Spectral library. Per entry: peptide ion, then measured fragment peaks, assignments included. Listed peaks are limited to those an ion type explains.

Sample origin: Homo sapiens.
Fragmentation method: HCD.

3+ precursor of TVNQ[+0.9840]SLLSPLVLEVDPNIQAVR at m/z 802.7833
<pre>
1. (173.129 11) "a2"
2. (175.120 11) "y1"
3. (201.124 20) "b2"
4. (212.103 9) "internal-PN"
5. (215.139 7) "internal-LE-CO"
6. (243.134 25) "internal-LE"
7. (298.177 7) "internal-LSP"
8. (315.167 8) "b3"
9. (343.164 6) "internal-VNQ[+0.9840]"
10. (397.247 11) "internal-SPLV"
11. (399.236 28) "y7^2"
12. (552.343 8) "internal-PLVLE"
13. (586.374 9) "y5"
14. (644.328 10) "b6"
15. (757.412 12) "b7"
16. (797.465 100) "y7"
17. (826.436 14) "b8-H2O"
18. (844.438 11) "b8"
19. (912.493 52) "y8"
20. (1011.561 42) "y9"
21. (1054.578 9) "b10"
22. (1140.607 23) "y10"
23. (1141.602 28) "y10+i"
24. (1153.654 13) "b11"
25. (1253.688 16) "y11"
</pre>
Chance of being right: 90%
Other candidates: TVN[+0.9840]QSLLSPLVLEVDPNIQAVR [5%]

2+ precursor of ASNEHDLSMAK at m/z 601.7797
<pre>
1. (110.072 18) "Imm-H"
2. (129.103 63) "y1-H2O"
3. (130.087 55) "y1-NH3"
4. (131.082 26) "a2"
5. (147.113 76) "y1"
6. (159.077 24) "b2"
7. (200.140 10) "y2-H2O"
8. (201.123 5) "y2-NH3"
9. (202.083 6) "internal-SN"
10. (218.151 71) "y2"
11. (244.093 10) "internal-NE"
12. (253.093 8) "internal-HD"
13. (255.110 7) "b3-H2O"
14. (273.119 7) "b3"
15. (349.189 22) "y3"
16. (401.201 35) "y7^2"
17. (402.162 9) "b4"
18. (436.226 35) "y4"
19. (456.717 28) "y8-H2O^2"
20. (493.213 7) "b9^2"
21. (496.176 9) "internal-NEHD"
22. (511.228 26) "a5"
23. (514.231 19) "y9-NH3^2"
24. (522.745 79) "y9^2"
25. (539.222 22) "b5"
26. (549.310 44) "y5"
27. (557.253 9) "y10-H2O^2"
28. (557.750 20) "y10-NH3^2"
29. (566.262 75) "y10^2"
30. (592.774 77) "prec-H2O^2"
31. (636.240 6) "b6-H2O"
32. (654.249 42) "b6"
33. (664.334 84) "y6"
34. (767.334 29) "b7"
35. (801.395 100) "y7"
36. (836.355 38) "b8-H2O"
37. (854.363 39) "b8"
38. (930.434 38) "y8"
39. (967.402 41) "b9-H2O"
40. (985.409 41) "b9"
41. (1044.482 24) "y9"
42. (1056.448 31) "b10"
</pre>
Chance of being right: 99%

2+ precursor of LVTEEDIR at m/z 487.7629
<pre>
1. (158.093 3) "y1-NH3"
2. (173.129 2) "internal-VT-CO"
3. (175.120 16) "y1"
4. (185.166 86) "a2"
5. (201.124 4) "internal-VT"
6. (203.103 8) "internal-TE-CO"
7. (213.088 2) "internal-TE-H2O"
8. (213.161 20) "b2"
9. (231.098 8) "internal-TE"
10. (271.177 5) "y2-NH3"
11. (288.204 100) "y2"
12. (296.198 1) "b3-H2O"
13. (314.209 2) "b3"
14. (386.205 1) "y3-NH3"
15. (403.232 7) "y3"
16. (422.215 2) "y7-H2O^2"
17. (475.168 3) "internal-TEED"
18. (514.263 1) "y4-H2O"
19. (532.274 16) "y4"
20. (643.308 2) "y5-H2O"
21. (661.317 12) "y5"
22. (669.312 2) "b6-H2O"
23. (744.353 2) "y6-H2O"
24. (745.345 2) "y6-NH3"
25. (762.365 75) "y6"
26. (843.420 2) "y7-H2O"
27. (861.440 4) "y7"
</pre>
Chance of being right: 99%

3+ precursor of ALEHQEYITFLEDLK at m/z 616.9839
<pre>
1. (120.081 35) "Imm-F"
2. (129.102 36) "y1-H2O"
3. (130.086 9) "y1-NH3"
4. (136.076 56) "Imm-Y"
5. (147.113 27) "y1"
6. (157.134 19) "a2"
7. (185.128 8) "b2"
8. (187.144 7) "internal-IT-CO"
9. (197.128 7) "internal-IT-H2O"
10. (215.139 17) "internal-IT"
11. (221.128 37) "internal-TF-CO"
12. (233.164 11) "internal-FL-CO"
13. (242.186 12) "y2-H2O"
14. (243.134 22) "internal-LE"
15. (249.098 6) "internal-EH-H2O"
16. (249.123 18) "internal-TF"
17. (258.108 5) "internal-QE"
18. (260.197 78) "y2"
19. (261.159 10) "internal-FL"
20. (266.124 9) "internal-HQ"
21. (267.108 6) "internal-EH"
22. (354.668 5) "b6^2"
23. (358.161 100) "internal-LED"
24. (362.207 6) "internal-ITF"
25. (375.223 40) "y3"
26. (395.167 13) "internal-EHQ"
27. (421.172 6) "internal-QEY"
28. (423.233 5) "a4"
29. (451.230 12) "b4"
30. (471.245 8) "internal-LEDL"
31. (486.255 11) "y4-H2O"
32. (504.265 30) "y4"
33. (505.227 15) "internal-FLED"
34. (524.208 5) "internal-EHQE"
35. (558.231 9) "internal-HQEY"
36. (579.289 17) "b5"
37. (680.336 9) "a6"
38. (708.331 62) "b6"
39. (764.418 27) "y6"
40. (843.401 17) "b14-NH3^2"
41. (854.372 6) "b7-NH3"
42. (865.465 44) "y7"
43. (871.394 56) "b7"
44. (978.553 5) "y8"
45. (984.478 10) "b8"
46. (1067.515 12) "b9-H2O"
</pre>
Chance of being right: 99%